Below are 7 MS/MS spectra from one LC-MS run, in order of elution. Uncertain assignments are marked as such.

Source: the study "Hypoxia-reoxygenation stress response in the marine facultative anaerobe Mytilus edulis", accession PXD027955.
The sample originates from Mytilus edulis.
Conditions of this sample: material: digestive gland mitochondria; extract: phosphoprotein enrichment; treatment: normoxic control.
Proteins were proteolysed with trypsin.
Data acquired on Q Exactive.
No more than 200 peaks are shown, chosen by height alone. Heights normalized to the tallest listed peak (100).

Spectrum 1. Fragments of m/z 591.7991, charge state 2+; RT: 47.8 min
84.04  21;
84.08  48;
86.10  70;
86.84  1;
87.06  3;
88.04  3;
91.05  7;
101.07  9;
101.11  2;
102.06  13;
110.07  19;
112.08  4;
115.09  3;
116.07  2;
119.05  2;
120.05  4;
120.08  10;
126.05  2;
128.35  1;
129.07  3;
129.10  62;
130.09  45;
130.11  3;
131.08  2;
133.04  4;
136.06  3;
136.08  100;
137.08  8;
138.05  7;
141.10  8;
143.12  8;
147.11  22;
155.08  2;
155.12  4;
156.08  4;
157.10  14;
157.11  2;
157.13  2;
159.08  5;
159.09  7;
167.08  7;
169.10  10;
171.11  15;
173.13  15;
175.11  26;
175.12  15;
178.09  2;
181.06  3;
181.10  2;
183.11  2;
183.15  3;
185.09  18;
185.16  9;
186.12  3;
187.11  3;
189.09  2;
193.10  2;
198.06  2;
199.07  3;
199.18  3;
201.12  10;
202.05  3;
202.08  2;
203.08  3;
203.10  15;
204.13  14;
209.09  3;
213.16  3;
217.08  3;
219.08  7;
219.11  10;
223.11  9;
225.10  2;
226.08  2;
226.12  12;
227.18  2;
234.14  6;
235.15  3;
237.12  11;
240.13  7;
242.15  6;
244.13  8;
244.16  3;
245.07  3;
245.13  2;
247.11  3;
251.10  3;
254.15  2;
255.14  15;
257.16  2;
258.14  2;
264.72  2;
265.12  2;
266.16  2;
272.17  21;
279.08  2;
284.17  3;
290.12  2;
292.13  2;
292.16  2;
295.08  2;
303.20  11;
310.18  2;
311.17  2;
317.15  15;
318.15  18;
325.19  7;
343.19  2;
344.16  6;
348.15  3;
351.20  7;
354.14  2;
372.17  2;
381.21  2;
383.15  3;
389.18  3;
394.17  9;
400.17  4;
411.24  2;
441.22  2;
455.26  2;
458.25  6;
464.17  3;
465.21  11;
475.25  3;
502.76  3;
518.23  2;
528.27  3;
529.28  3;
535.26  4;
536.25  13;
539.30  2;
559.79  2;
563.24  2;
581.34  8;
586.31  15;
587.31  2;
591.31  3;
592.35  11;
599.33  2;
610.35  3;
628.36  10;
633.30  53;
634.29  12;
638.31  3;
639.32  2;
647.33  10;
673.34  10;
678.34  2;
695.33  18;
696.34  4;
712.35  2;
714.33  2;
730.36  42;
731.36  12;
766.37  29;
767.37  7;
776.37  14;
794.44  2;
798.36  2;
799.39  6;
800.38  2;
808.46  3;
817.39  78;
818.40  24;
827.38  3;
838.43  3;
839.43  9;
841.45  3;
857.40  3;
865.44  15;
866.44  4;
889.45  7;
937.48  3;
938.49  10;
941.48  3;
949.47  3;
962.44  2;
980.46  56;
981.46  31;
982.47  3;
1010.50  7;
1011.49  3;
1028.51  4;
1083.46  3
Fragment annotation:
- y1, 147.11
- y2, 204.13
- y3, 303.20
- y5, 475.25
- y6, 638.31
- y7, 695.33
- y8, 766.37
- y9, 865.44
- b2, 171.11
- b3, 318.15
- y1-H2O, 129.10
- y1-NH3, 130.09
- y2-H2O, 186.12
- y2-NH3, 187.11
- b3-CH4SO, 254.15
- a2, 143.12
- prec-CH4SO²⁺, 559.79
- AGY internal, 292.13
- AM[+15.9949]VA internal, 389.18
- imm K-NH3, 84.08
- imm D, 88.04
- imm K, 101.11
- imm Y, 136.08
- y1-H2O+i, 130.11
- imm Y+i, 137.08
- y6+i, 639.32
- y7+i, 696.34
- y8+i, 767.37
Interpretation: VAM[+15.9949]VAGYGDVGK [good]
Elemental formula: C51H83N13O17S
Cleavages seen: 9 of 11

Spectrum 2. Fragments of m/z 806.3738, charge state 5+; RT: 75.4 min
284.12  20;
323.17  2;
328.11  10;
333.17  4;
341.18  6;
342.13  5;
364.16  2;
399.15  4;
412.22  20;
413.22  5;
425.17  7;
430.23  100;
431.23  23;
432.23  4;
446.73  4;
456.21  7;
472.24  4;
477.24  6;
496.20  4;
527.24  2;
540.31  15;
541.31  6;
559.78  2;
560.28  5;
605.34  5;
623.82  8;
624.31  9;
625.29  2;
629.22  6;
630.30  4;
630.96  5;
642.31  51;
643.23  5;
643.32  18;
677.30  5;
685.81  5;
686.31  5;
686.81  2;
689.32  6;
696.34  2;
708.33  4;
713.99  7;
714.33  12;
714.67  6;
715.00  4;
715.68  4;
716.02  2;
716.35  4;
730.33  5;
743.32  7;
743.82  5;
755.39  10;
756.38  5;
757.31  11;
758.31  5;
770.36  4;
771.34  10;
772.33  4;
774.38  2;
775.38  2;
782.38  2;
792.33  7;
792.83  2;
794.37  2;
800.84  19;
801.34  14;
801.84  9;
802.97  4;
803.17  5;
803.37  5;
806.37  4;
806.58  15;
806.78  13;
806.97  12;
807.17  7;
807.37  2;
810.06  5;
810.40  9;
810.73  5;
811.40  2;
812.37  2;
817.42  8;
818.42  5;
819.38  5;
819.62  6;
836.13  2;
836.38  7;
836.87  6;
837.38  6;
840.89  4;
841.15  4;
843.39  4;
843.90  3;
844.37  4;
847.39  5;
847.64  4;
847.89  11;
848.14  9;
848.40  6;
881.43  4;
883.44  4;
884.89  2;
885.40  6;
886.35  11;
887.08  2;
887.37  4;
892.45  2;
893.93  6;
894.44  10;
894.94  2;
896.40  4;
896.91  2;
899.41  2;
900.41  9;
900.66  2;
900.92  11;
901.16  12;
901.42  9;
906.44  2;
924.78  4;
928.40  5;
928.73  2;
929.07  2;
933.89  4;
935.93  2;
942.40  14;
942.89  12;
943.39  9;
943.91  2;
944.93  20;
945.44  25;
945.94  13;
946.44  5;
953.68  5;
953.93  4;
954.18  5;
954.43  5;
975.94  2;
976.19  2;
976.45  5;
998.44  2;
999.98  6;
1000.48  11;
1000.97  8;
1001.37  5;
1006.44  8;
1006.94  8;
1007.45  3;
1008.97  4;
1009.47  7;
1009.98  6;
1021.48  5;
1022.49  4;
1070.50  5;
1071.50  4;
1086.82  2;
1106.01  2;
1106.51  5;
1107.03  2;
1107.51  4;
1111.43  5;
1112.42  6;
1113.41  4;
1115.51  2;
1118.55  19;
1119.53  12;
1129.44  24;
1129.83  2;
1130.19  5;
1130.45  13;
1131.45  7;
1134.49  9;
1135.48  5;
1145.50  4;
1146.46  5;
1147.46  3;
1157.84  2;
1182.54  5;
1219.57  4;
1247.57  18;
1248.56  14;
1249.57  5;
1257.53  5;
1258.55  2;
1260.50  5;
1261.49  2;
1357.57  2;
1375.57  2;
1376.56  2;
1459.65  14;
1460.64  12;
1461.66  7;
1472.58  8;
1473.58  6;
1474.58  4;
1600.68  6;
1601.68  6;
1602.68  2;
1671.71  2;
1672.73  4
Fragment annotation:
- y3, 333.17
- y4, 430.23
- y6, 642.31
- y7, 755.39
- y8, 892.45
- y8²⁺, 446.73
- y9, 1021.48
- y10, 1118.55
- y10²⁺, 559.78
- y11²⁺, 623.82
- y13²⁺, 774.38
- y15²⁺, 896.40
- y16²⁺, 944.93
- y16³⁺, 630.30
- y17²⁺, 1008.97
- y18³⁺, 715.68
- y21³⁺, 810.06
- b3, 341.18
- b4, 456.21
- b6, 757.31
- b7, 886.35
- b9, 1129.44
- b10, 1257.53
- b11²⁺, 685.81
- b12²⁺, 743.32
- b13, 1600.68
- b13²⁺, 800.84
- b16²⁺, 942.40
- b17²⁺, 1006.44
- b18²⁺, 1070.50
- b18³⁺, 713.99
- y4-H2O, 412.22
- y5-H2O, 527.24
- y16-H2O²⁺, 935.93
- y17-H2O²⁺, 999.98
- b3-H2O, 323.17
- b9-H2O, 1111.43
- b9-NH3, 1112.42
- b11-NH3²⁺, 677.30
- b13-NH3²⁺, 792.33
- b16-NH3²⁺, 933.89
- prec-NH3⁵⁺, 802.97
- prec⁵⁺, 806.37
- DPA internal, 284.12
- PDD internal, 328.11
- PED internal, 342.13
- PEH internal, 364.16
- DDPA internal, 399.15
- PDPD internal, 425.17
- KIDD internal, 472.24
- PEHI internal, 477.24
- PDPDA internal, 496.20
- PADKK internal, 540.31
- PDDWD internal, 629.22
- PEDWD internal, 643.23
- PEHIPD internal, 689.32
- y4-H2O+i, 413.22
- y4+i, 431.23
- y4+2i, 432.23
- PADKK internal+i, 541.31
- b11²⁺+i, 686.31
- b11²⁺+2i, 686.81
- b18³⁺+i, 714.33
- b18³⁺+2i, 714.67
- b18³⁺+3i, 715.00
- y18³⁺+i, 716.02
- y18³⁺+2i, 716.35
- b12²⁺+i, 743.82
- b6+i, 758.31
- b13-NH3²⁺+i, 792.83
- b13²⁺+i, 801.34
- b13²⁺+2i, 801.84
- prec-NH3⁵⁺+i, 803.17
- prec-NH3⁵⁺+2i, 803.37
- y21³⁺+i, 810.40
- y21³⁺+2i, 810.73
- y15²⁺+i, 896.91
- b16²⁺+i, 942.89
- b16²⁺+2i, 943.39
- y16²⁺+i, 945.44
- y16²⁺+2i, 945.94
- y16²⁺+3i, 946.44
- y17-H2O²⁺+i, 1000.48
- b17²⁺+i, 1006.94
- b17²⁺+2i, 1007.45
- y17²⁺+i, 1009.47
- y17²⁺+2i, 1009.98
- b10+i, 1258.55
- b13+i, 1601.68
- b13+2i, 1602.68
Interpretation: KPDDWDENEKIDDPADKKPEDWDKPEHIPDPDAK [firm]
Elemental formula: C176H259N45O64
Cleavages seen: 22 of 33

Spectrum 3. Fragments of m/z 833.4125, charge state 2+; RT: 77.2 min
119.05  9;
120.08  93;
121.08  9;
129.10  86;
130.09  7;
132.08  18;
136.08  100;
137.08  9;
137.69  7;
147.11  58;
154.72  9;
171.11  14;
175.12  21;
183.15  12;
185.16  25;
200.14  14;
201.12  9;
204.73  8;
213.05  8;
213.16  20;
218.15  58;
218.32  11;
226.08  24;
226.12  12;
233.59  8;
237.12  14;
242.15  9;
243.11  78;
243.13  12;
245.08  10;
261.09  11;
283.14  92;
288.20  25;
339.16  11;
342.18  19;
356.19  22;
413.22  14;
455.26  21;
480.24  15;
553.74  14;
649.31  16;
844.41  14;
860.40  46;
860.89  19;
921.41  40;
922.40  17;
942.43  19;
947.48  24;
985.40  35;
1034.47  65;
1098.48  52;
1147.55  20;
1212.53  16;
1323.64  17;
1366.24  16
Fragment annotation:
- y1, 147.11
- y2, 218.15
- y9, 985.40
- y10, 1098.48
- b2, 213.16
- b4, 455.26
- y1-H2O, 129.10
- y1-NH3, 130.09
- y2-H2O, 200.14
- y2-NH3, 201.12
- y10-CH4SO, 1034.47
- a2, 185.16
- INQ internal, 356.19
Interpretation: VINQLLTEM[+15.9949]DGMSAK [fair]; else VINQLLTEMDGM[+15.9949]SAK [speculative]

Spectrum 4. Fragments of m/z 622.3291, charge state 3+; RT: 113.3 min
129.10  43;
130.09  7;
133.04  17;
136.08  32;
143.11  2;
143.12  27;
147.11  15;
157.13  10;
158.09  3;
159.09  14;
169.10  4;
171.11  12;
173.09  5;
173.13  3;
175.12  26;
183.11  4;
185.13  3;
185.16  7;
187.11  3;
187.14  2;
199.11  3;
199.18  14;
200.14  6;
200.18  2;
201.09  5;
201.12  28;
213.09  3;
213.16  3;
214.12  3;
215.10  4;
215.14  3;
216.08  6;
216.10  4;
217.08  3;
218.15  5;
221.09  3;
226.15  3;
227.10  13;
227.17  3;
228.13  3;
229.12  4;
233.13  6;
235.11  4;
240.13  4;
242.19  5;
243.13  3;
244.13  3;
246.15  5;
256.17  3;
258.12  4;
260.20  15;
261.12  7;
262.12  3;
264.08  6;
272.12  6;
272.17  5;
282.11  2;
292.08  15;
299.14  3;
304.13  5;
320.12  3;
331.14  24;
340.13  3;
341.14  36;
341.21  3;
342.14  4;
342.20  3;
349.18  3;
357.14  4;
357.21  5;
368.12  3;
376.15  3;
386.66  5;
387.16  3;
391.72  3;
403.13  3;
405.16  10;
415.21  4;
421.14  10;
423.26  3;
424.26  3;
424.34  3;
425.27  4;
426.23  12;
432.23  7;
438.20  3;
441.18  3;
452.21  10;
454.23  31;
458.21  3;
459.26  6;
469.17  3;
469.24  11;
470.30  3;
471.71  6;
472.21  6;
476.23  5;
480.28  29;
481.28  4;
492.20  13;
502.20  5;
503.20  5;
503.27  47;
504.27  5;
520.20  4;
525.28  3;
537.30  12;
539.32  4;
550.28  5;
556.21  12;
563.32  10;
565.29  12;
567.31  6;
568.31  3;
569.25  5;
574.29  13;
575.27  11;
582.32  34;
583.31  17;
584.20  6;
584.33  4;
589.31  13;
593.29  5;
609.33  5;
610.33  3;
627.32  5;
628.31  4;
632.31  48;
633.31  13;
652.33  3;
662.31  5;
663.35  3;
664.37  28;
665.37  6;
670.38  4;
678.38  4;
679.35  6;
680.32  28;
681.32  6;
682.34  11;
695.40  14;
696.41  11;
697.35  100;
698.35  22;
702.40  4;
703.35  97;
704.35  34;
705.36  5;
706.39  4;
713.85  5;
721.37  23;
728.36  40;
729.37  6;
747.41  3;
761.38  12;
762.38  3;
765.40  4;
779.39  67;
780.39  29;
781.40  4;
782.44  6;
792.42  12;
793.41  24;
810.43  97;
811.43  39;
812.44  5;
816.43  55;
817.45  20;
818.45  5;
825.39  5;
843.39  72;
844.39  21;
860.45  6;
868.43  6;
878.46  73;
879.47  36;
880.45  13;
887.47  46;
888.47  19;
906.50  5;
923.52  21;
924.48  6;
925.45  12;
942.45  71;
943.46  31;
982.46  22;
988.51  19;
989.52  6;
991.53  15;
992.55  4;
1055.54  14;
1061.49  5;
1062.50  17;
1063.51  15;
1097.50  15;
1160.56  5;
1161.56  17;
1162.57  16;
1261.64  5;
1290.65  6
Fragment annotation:
- y1, 147.11
- y2, 260.20
- y3, 423.26
- y4, 480.28
- y5, 627.32
- y6, 728.36
- y7, 843.39
- y8, 942.45
- y9, 1055.54
- b2, 229.12
- b3, 357.21
- b5, 583.31
- b6, 697.35
- b6²⁺, 349.18
- b7, 810.43
- b8, 923.52
- y1-H2O, 129.10
- y1-NH3, 130.09
- y2-H2O, 242.19
- y5-CH4SO, 563.32
- y6-CH4SO, 664.37
- y7-CH4SO, 779.39
- y8-CH4SO, 878.46
- b5-H2O, 565.29
- b6-NH3, 680.32
- b7-H2O, 792.42
- b7-NH3, 793.41
- b8-NH3, 906.50
- a2, 201.12
- a7, 782.44
- PEN internal, 341.14
- NLL internal, 341.21
- M[+15.9949]GY internal, 368.12
- DTM[+15.9949]G internal, 421.14
- PENL internal, 454.23
- TM[+15.9949]GY internal, 469.17
- KPEN internal, 469.24
- PENLL internal, 567.31
- imm Y, 136.08
- PEN internal+i, 342.14
- y4+i, 481.28
- PENLL internal+i, 568.31
- y5+i, 628.31
- y6-CH4SO+i, 665.37
- b6-NH3+i, 681.32
- b6+i, 698.35
- y6+i, 729.37
- y7-CH4SO+i, 780.39
- b7+i, 811.43
- b7+2i, 812.44
- y7+i, 844.39
- y8-CH4SO+i, 879.47
- y8+i, 943.46
Interpretation: DLKPENLLVDTM[+15.9949]GYLK [firm]
Elemental formula: C83H137N19O27S
Cleavages seen: 13 of 15

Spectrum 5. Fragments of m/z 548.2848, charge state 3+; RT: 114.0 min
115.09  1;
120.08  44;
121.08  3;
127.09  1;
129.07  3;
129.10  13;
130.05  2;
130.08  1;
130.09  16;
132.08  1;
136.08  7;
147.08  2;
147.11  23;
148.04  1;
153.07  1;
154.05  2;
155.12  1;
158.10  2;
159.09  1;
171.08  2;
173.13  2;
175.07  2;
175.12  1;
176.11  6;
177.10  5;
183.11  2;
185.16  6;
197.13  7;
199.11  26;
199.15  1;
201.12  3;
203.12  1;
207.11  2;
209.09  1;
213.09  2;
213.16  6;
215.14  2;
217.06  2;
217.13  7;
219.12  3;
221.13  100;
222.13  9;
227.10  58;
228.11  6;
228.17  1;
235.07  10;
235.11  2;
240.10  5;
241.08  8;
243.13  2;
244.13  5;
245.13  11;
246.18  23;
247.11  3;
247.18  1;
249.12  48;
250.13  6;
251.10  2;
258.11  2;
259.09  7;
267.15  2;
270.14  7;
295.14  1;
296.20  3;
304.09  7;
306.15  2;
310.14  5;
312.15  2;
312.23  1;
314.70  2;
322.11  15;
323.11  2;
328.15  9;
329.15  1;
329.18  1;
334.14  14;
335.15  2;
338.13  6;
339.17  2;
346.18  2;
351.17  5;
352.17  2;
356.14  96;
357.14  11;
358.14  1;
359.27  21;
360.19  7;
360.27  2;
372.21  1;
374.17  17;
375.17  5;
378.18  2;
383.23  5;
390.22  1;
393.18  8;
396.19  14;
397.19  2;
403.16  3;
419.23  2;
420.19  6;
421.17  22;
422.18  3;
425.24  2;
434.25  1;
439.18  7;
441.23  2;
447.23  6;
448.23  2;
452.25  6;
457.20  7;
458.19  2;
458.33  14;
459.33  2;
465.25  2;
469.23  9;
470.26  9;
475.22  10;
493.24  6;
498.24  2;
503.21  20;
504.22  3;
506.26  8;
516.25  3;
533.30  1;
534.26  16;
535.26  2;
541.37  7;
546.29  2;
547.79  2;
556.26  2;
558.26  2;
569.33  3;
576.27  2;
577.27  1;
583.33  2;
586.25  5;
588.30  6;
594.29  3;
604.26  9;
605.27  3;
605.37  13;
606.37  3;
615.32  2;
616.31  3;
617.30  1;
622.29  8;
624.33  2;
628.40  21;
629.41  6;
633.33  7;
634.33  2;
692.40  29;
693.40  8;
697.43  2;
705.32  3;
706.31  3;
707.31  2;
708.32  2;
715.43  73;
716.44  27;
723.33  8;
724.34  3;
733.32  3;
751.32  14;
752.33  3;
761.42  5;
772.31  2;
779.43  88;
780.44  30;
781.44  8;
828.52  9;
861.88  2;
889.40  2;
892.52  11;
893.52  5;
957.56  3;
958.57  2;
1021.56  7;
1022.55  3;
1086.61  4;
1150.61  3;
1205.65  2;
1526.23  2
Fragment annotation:
- y1, 147.11
- y2, 246.18
- y3, 359.27
- y4, 458.33
- y5, 605.37
- y6, 692.40
- y7, 779.43
- y7²⁺, 390.22
- y8, 892.52
- y9, 1021.56
- y11²⁺, 624.33
- b2, 249.12
- b3, 396.19
- b4, 493.24
- b5, 622.29
- b6, 751.32
- y1-H2O, 129.10
- y1-NH3, 130.09
- y2-H2O, 228.17
- y5-CH4SO, 541.37
- y6-CH4SO, 628.40
- y7-CH4SO, 715.43
- y7-H2O, 761.42
- y8-CH4SO, 828.52
- y9-CH4SO, 957.56
- b3-H2O, 378.18
- b6-H2O, 733.32
- a2, 221.13
- a4, 465.25
- a5, 594.29
- a6, 723.33
- SSM[+15.9949]-H2O internal, 304.09
- VLV internal, 312.23
- SSM[+15.9949] internal, 322.11
- SM[+15.9949]V internal, 334.14
- PEE-H2O internal, 338.13
- PEE internal, 356.14
- M[+15.9949]VL internal, 360.19
- FPE internal, 374.17
- SSM[+15.9949]V internal, 421.17
- SM[+15.9949]VL internal, 447.23
- PEEI internal, 469.23
- FPEE internal, 503.21
- PEEIS internal, 556.26
- imm F, 120.08
- imm F+i, 121.08
- a2+i, 222.13
- y2+i, 247.18
- b2+i, 250.13
- SSM[+15.9949] internal+i, 323.11
- SM[+15.9949]V internal+i, 335.15
- y3+i, 360.27
- FPE internal+i, 375.17
- b3+i, 397.19
- SSM[+15.9949]V internal+i, 422.18
- SM[+15.9949]VL internal+i, 448.23
- y4+i, 459.33
- FPEE internal+i, 504.22
- y5+i, 606.37
- y6-CH4SO+i, 629.41
- y6+i, 693.40
- y7-CH4SO+i, 716.44
- a6+i, 724.34
- b6+i, 752.33
- y7+i, 780.44
- y7+2i, 781.44
- y8+i, 893.52
- y9-CH4SO+i, 958.57
- y9+i, 1022.55
Interpretation: TFFPEEISSM[+15.9949]VLVK [firm]
Elemental formula: C76H119N15O23S
Cleavages seen: 12 of 13

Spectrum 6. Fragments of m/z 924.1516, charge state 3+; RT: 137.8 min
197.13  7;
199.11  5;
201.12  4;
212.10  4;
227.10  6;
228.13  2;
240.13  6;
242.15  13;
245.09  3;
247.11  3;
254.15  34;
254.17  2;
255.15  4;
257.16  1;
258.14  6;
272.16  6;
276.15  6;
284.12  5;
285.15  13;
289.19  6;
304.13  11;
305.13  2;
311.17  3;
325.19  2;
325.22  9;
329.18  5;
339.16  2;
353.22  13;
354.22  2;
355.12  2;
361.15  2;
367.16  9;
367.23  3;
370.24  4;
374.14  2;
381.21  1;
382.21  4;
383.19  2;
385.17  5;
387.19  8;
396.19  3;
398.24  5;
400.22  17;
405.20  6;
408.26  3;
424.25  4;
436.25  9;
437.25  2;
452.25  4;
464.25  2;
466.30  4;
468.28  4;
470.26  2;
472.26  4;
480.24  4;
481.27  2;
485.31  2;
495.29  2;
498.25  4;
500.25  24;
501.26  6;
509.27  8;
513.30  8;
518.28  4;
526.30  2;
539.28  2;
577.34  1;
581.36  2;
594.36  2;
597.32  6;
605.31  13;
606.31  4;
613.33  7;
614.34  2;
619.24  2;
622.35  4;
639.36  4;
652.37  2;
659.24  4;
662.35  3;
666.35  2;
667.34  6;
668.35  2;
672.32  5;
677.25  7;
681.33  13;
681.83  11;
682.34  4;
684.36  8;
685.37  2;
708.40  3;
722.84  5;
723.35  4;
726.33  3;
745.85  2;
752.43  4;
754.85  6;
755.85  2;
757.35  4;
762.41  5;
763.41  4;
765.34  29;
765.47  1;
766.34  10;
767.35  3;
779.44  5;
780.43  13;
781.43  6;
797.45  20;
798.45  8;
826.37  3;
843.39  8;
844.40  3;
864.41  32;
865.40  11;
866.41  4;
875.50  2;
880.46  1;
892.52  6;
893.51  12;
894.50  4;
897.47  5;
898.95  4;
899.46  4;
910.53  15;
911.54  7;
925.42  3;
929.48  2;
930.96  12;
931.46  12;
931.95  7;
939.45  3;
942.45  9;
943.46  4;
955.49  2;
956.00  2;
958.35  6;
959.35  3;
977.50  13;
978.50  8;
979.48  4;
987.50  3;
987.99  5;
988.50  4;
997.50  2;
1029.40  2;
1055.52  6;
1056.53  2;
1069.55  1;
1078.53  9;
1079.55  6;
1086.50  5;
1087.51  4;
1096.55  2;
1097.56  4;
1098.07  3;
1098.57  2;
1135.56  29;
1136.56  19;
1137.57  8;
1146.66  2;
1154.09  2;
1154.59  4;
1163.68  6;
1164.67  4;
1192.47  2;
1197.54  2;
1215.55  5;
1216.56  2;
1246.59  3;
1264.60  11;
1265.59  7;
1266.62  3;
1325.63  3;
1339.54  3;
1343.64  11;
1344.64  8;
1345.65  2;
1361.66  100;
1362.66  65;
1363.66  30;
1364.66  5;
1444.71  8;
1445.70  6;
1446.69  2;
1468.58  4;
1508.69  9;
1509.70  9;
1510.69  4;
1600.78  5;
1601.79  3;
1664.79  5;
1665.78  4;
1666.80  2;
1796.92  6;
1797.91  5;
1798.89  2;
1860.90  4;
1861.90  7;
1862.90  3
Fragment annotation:
- y2, 276.15
- y3, 405.20
- y4, 518.28
- y5, 605.31
- y6, 765.34
- y7, 864.41
- y8, 977.50
- y9, 1078.53
- y10, 1135.56
- y11, 1264.60
- y12, 1361.66
- y12²⁺, 681.33
- y13, 1508.69
- y13²⁺, 754.85
- y15, 1664.79
- y17, 1860.90
- y17²⁺, 930.96
- y18²⁺, 987.50
- b3, 272.16
- b4, 400.22
- b5, 513.30
- b7, 684.36
- b8, 797.45
- b9, 910.53
- b12, 1163.68
- y2-H2O, 258.14
- y3-H2O, 387.19
- y8-H2O²⁺, 480.24
- y11-H2O, 1246.59
- y12-H2O, 1343.64
- y12-H2O²⁺, 672.32
- y13-CH4SO²⁺, 722.84
- y13-H2O²⁺, 745.85
- y15-CH4SO, 1600.78
- y17-CH4SO²⁺, 898.95
- b3-H2O, 254.15
- b4-H2O, 382.21
- b4-NH3, 383.19
- b5-H2O, 495.29
- b7-H2O, 666.35
- b7-NH3, 667.34
- b8-H2O, 779.44
- b8-NH3, 780.43
- b9-H2O, 892.52
- b9-NH3, 893.51
- a5, 485.31
- PV internal, 197.13
- PE-CO internal, 199.11
- SL internal, 201.12
- PE internal, 227.10
- NI internal, 228.13
- LQ internal, 242.15
- M[+15.9949]P internal, 245.09
- VM[+15.9949] internal, 247.11
- PEG internal, 284.12
- IGN internal, 285.15
- GVM[+15.9949] internal, 304.13
- SLQ-H2O internal, 311.17
- SLQ internal, 329.18
- PVGV internal, 353.22
- C[+57.0215]SL internal, 361.15
- LPVG internal, 367.23
- M[+15.9949]PE internal, 374.14
- PEGT internal, 385.17
- IGNI internal, 398.24
- PEGTI internal, 498.25
- PVGVM[+15.9949] internal, 500.25
- PEGTIV internal, 597.32
- b3-H2O+i, 255.15
- PVGV internal+i, 354.22
- PVGVM[+15.9949] internal+i, 501.26
- y5+i, 606.31
- b7-NH3+i, 668.35
- y12²⁺+i, 681.83
- y12²⁺+2i, 682.34
- b7+i, 685.37
- y13-CH4SO²⁺+i, 723.35
- y6+i, 766.34
- b8-NH3+i, 781.43
- b8+i, 798.45
- y17-CH4SO²⁺+i, 899.46
- b9+i, 911.54
- y17²⁺+i, 931.46
- y17²⁺+2i, 931.95
- y8+i, 978.50
- y18²⁺+i, 987.99
- y18²⁺+2i, 988.50
- y10+i, 1136.56
- y10+2i, 1137.57
- y11+i, 1265.59
- y12-H2O+i, 1344.64
- y12-H2O+2i, 1345.65
- y12+i, 1362.66
- y12+2i, 1363.66
- y12+3i, 1364.66
- y13+i, 1509.70
- y13+2i, 1510.69
- y15-CH4SO+i, 1601.79
- y15+i, 1665.78
- y15+2i, 1666.80
- y17+i, 1861.90
- y17+2i, 1862.90
Interpretation: ASLQIGNILPVGVM[+15.9949]PEGTIVC[+57.0215]SLEEK [firm]
Elemental formula: C120H204N30O40S2
Cleavages seen: 20 of 25

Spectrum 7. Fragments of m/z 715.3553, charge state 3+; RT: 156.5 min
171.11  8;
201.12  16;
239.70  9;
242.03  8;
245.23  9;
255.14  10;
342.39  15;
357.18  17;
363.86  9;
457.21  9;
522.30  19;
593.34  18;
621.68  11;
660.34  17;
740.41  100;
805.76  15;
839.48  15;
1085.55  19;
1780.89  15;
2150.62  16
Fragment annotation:
- y4, 522.30
- y5, 593.34
- y6, 740.41
- y7, 839.48
- y9, 1085.55
- b3, 357.18
- b6, 660.34
- a2, 201.12
Interpretation: DLQFGVDQGVDMVFASFIR [good]
Elemental formula: C97H146N24O29S
Cleavages seen: 7 of 18